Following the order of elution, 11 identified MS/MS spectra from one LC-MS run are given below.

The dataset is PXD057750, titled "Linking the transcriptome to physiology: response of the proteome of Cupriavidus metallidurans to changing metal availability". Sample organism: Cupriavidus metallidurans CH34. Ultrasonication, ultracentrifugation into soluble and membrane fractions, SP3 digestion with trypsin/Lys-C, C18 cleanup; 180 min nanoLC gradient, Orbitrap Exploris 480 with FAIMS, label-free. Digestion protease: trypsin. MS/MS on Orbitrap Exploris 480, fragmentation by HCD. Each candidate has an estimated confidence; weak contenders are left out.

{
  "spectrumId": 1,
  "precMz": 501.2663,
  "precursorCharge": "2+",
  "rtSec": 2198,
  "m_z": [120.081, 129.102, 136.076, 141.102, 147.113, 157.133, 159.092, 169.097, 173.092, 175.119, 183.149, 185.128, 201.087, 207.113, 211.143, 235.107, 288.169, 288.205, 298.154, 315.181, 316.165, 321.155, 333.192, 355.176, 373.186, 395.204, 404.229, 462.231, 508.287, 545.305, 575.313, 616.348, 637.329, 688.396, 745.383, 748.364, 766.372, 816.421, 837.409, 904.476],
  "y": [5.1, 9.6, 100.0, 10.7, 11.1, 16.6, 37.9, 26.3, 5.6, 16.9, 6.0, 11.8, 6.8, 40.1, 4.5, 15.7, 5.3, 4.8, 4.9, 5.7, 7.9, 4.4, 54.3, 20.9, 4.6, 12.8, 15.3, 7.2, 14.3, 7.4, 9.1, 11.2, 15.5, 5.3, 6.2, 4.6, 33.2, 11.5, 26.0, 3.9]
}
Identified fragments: 175.119 [y1], 575.313 [y5], 462.231 [y4], 688.396 [y6]
Proposed peptides:
1. ESPLITEGR - 90%
Probably co-isolated: YAEELGYR/2 at m/z 500.74, with 235.107 [b2], 395.204 [y3], 508.287 [y4], 637.329 [y5], 766.372 [y6], 837.409 [y7]

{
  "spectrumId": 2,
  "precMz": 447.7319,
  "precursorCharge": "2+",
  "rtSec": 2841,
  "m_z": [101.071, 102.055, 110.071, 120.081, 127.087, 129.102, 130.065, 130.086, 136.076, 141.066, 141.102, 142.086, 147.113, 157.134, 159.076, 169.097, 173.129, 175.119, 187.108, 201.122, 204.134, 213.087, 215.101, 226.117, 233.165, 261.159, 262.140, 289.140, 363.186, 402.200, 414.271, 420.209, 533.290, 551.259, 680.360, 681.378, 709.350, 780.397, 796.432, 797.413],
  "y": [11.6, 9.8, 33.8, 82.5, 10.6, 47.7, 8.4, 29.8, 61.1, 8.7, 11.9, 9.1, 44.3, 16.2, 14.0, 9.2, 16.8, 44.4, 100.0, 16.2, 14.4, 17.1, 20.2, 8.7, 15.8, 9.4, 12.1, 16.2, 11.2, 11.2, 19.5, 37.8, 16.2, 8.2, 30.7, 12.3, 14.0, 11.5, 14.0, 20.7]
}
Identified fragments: 187.108 [a2], 120.081 [immonium F], 129.102 [y1-H2O], 147.113 [y1], 420.209 [y4], 680.360 [y6], 130.086 [y1-NH3], 215.101 [b2], 533.290 [y5], 233.165 [internal-FL-CO], 159.076 [internal-GT], 262.140 [y2], 402.200 [y4-H2O], 363.186 [y3], 261.159 [internal-FL], 141.066 [internal-GT-H2O]
Proposed peptides:
1. DVFLGTDK - 99%

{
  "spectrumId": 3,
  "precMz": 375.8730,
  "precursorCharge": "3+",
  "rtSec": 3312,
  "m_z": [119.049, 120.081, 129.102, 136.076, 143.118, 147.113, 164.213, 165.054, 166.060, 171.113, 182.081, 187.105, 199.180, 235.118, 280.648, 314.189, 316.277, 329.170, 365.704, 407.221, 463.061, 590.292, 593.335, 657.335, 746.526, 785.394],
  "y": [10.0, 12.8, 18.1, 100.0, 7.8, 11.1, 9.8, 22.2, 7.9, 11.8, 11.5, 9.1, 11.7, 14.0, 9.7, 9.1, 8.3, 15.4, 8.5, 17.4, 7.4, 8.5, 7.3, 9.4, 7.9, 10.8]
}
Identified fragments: 129.102 [y1-H2O], 329.170 [y5^2], 120.081 [immonium F], 147.113 [y1], 785.394 [y7], 280.648 [y4^2], 657.335 [y5]
Proposed peptides:
1. GGLLGAPHFEK - 90%

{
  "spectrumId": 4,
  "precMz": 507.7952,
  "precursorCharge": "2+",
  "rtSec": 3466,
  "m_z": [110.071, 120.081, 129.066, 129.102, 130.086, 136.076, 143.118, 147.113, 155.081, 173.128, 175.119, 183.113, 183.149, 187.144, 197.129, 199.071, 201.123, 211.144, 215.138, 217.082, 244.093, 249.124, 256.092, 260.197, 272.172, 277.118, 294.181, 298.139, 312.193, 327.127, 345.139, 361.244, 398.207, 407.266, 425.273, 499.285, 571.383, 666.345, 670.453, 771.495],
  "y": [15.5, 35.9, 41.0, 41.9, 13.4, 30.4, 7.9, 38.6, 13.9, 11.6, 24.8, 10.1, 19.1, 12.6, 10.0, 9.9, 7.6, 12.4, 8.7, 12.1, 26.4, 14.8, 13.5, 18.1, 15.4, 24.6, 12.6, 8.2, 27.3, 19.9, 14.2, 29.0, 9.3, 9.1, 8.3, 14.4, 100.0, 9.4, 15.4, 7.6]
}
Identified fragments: 571.383 [y5], 129.102 [y1-H2O], 129.066 [b2], 147.113 [y1], 361.244 [y3], 312.193 [internal-PIT], 244.093 [b3], 327.127 [b4-H2O], 183.149 [internal-PI-CO], 260.197 [y2], 670.453 [y6], 499.285 [parent-NH3^2], 345.139 [b4], 130.086 [y1-NH3], 187.144 [internal-IT-CO], 294.181 [internal-PIT-H2O], 211.144 [internal-PI], 217.082 [internal-DT], 173.128 [internal-TV-CO], 183.113 [internal-TV-H2O], 197.129 [internal-VP], 199.071 [internal-DT-H2O], 215.138 [internal-IT], 425.273 [internal-PITL], 201.123 [internal-TV], 771.495 [y7]
Proposed peptides:
1. AGDTVPITLK - 99%

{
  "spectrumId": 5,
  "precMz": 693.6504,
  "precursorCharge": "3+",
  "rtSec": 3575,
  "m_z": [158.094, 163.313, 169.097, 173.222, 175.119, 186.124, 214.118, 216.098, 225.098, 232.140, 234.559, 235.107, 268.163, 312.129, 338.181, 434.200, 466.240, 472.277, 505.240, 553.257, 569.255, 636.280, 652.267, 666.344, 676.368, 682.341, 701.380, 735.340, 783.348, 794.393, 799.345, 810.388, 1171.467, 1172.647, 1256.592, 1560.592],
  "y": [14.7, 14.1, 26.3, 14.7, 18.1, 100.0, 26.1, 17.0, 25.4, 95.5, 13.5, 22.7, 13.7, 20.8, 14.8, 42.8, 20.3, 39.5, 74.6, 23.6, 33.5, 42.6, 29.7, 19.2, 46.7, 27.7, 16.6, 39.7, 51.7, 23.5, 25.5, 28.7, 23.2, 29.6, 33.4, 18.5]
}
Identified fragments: 232.140 [y2], 505.240 [y5], 783.348 [y7], 434.200 [y4], 636.280 [y6], 569.255 [b5], 810.388 [b7], 682.341 [b6], 175.119 [y1], 158.094 [y1-NH3]
Proposed peptides:
1. VM(ox)HANIQVGDSQFMASDGR - 95%
2. VMHANIQVGDSQFM(ox)ASDGR - 5%
The site of the modification is ambiguous.

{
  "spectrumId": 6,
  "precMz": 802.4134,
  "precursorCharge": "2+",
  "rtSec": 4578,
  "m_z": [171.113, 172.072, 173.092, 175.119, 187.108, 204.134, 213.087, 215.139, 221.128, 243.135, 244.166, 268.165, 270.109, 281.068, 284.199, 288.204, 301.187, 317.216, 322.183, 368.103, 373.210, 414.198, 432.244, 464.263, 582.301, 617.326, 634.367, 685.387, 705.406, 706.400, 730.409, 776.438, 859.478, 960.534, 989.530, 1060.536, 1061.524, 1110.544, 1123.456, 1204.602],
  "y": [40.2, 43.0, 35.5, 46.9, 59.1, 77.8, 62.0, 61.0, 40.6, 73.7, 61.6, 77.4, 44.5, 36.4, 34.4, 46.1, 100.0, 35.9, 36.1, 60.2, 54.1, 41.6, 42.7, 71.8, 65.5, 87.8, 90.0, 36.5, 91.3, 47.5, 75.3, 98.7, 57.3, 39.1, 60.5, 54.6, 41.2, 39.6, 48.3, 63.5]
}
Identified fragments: 617.326 [y6], 204.134 [y2], 268.165 [b3-H2O], 730.409 [y7], 989.530 [y10], 187.108 [y2-NH3], 373.210 [internal-STAL], 432.244 [y4], 414.198 [internal-LGQD], 317.216 [y3], 173.092 [b2]
Proposed peptides:
1. ATLEEASTALGQDIGK - 90%

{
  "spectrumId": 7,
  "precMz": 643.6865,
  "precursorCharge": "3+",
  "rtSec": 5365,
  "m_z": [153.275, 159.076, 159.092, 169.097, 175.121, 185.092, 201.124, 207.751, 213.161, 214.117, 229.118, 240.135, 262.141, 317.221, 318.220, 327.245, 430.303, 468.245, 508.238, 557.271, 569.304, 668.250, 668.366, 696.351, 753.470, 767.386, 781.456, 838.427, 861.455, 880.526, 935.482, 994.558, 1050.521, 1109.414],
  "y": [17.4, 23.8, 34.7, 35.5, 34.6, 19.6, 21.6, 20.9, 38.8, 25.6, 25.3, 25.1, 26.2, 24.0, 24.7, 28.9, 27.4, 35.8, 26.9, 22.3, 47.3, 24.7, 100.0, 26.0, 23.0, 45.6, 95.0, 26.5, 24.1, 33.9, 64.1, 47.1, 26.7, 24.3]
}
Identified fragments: 668.366 [b6], 781.456 [b7], 935.482 [y9], 569.304 [b5], 994.558 [b9], 767.386 [y7], 213.161 [internal-VI], 468.245 [y9^2], 169.097 [internal-PA], 880.526 [b8], 838.427 [y8], 262.141 [y2], 696.351 [y6], 214.117 [internal-VN], 240.135 [internal-PAA], 201.124 [b2]
Proposed peptides:
1. SIRPDVIVNPAAYTAVDK - 99%

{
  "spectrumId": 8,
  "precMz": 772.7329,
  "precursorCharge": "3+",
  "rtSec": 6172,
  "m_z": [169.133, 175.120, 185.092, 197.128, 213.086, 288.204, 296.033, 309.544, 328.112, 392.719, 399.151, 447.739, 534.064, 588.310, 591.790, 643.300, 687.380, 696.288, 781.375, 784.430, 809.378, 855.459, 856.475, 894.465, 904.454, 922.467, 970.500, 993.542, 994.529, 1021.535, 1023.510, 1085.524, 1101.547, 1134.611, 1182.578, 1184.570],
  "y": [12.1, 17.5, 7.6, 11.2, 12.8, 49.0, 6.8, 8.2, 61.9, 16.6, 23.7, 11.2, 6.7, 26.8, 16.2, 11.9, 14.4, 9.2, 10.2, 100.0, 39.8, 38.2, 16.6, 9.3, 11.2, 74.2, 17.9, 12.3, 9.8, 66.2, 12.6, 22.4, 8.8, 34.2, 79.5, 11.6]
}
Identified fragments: 784.430 [y7], 1182.578 [y11], 922.467 [b9], 1021.535 [b10], 328.112 [internal-PDD], 288.204 [y2], 809.378 [b8], 855.459 [y8], 1134.611 [b11], 588.310 [y5], 399.151 [internal-PDDA], 1085.524 [y10], 970.500 [y9], 175.120 [y1], 392.719 [y7^2], 591.790 [y11^2], 687.380 [y6], 213.086 [internal-PD], 993.542 [a10], 169.133 [internal-PV-CO], 197.128 [internal-PV], 904.454 [b9-H2O], 894.465 [a9], 696.288 [b7], 185.092 [internal-PD-CO]
Proposed peptides:
1. LSEDHGGLLVLPDDAPVGQDIR - 99%

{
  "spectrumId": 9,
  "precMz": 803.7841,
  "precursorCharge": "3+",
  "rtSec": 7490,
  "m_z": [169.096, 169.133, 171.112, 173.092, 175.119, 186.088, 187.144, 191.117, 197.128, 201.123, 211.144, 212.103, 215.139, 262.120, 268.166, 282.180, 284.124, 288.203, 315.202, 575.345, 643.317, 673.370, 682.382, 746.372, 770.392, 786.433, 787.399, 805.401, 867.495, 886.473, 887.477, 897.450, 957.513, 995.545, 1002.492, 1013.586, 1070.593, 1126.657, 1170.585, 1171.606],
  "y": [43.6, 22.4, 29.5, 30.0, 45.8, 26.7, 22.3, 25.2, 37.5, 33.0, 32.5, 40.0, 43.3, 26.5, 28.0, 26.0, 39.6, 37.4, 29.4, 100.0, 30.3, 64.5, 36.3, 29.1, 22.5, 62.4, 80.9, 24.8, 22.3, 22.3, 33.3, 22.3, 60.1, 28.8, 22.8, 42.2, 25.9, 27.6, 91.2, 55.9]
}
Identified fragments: 575.345 [y5], 1170.585 [y11], 786.433 [y7], 169.096 [b2-NH3], 1013.586 [b10], 284.124 [internal-PAD], 887.477 [y8], 173.092 [y3-H2O^2], 1126.657 [b11], 282.180 [internal-IPA], 1002.492 [y9]
Proposed peptides:
1. GKPQVALATFIIPADTPNIVESK - 90%

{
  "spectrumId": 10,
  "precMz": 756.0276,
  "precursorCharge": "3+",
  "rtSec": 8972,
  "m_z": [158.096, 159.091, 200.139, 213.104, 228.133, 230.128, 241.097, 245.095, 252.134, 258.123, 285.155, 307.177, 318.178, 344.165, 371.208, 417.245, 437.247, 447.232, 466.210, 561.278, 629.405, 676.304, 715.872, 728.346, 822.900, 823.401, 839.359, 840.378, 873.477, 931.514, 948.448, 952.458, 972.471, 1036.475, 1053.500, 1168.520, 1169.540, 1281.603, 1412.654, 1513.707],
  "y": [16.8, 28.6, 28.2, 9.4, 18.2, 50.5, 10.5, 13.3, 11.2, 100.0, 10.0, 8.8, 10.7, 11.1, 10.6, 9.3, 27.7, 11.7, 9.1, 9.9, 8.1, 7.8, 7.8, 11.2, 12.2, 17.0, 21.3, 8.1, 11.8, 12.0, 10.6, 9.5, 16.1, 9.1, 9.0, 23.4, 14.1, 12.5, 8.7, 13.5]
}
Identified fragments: 258.123 [b2], 230.128 [a2], 159.091 [immonium W], 1168.520 [y9], 839.359 [y6], 1513.707 [y12], 1281.603 [y10], 447.232 [y3], 252.134 [internal-PGP], 948.448 [y16^2], 371.208 [b3], 561.278 [y4], 952.458 [y7], 1036.475 [y8-NH3], 1053.500 [y8], 1412.654 [y11], 676.304 [y5]
Proposed peptides:
1. WALPGPMTMIDTLYDNHYK - 99%

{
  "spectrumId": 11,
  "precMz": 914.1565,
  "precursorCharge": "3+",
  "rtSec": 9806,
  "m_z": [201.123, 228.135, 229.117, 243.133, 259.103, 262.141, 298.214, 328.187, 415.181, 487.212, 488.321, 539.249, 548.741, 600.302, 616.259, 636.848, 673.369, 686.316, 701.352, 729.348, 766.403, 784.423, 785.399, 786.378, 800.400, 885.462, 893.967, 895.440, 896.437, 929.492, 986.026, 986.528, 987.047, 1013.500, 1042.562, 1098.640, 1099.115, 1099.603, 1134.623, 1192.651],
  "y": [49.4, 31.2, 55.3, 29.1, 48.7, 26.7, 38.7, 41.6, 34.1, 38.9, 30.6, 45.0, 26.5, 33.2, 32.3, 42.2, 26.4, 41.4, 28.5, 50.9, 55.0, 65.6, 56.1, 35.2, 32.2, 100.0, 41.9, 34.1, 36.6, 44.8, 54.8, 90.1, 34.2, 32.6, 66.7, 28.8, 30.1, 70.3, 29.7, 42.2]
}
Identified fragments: 885.462 [y16-NH3^2], 986.528 [y18^2+i], 1042.562 [y19^2], 986.026 [y18^2], 259.103 [b3], 929.492 [y17^2], 636.848 [y11^2], 893.967 [y16^2], 298.214 [internal-ALL], 415.181 [internal-ADLD], 488.321 [y4], 1099.115 [y20^2], 1134.623 [y21^2], 701.352 [y6-NH3]
Proposed peptides:
1. SGNVDALLLALNTADLDAVRDDLLSR - 90%